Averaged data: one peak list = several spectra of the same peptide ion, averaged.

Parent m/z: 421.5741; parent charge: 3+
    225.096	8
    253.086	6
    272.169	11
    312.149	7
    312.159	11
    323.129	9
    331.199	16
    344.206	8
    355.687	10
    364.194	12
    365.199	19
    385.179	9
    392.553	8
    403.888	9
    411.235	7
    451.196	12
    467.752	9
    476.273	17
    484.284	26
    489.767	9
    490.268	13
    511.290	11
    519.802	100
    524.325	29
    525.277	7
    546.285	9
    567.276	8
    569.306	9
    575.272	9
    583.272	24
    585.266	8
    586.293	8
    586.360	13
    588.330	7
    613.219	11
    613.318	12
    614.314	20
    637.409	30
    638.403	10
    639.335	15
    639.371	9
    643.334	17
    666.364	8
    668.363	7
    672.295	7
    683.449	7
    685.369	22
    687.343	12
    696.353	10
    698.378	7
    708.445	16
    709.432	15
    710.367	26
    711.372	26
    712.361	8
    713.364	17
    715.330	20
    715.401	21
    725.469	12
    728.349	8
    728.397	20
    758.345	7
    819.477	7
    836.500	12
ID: SHANQALLRPR
Estimated probability: 99%
Elemental formula: C53H91N21O15
Share of listed intensity explained: 35%
Annotated peaks:
225.096 b2
272.169 y2
385.179 internal ANQA
392.553 y10+++
411.235 y3-NH3
451.196 internal HANQ
484.284 y8++
511.290 y9-NH3++
519.802 y9++
524.325 y4-NH3
588.330 y10++
637.409 y5-NH3
638.403 y5-NH3 13C
708.445 y6-NH3
725.469 y6
836.500 y7-NH3

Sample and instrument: Sample from Zea mays. Fragmented using CID.